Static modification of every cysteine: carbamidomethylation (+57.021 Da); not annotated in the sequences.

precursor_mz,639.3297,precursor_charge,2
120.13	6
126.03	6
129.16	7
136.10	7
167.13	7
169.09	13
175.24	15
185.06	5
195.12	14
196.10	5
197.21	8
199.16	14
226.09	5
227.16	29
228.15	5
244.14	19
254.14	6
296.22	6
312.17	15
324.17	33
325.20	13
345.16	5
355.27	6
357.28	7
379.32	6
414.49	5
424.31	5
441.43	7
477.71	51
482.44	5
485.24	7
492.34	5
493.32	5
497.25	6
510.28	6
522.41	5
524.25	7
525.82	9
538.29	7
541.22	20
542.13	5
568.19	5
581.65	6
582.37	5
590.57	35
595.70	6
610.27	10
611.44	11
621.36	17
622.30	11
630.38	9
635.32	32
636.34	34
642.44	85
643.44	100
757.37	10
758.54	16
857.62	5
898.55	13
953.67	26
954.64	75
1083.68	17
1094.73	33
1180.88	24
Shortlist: unknown

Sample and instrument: Species: Homo sapiens. The sample: material: formalin-fixed paraffin-embedded brain tissue; clinical group: glioblastoma multiforme. Spectrometer: Orbitrap Fusion Lumos. Expect fragment mass errors of up to 0.5 m/z.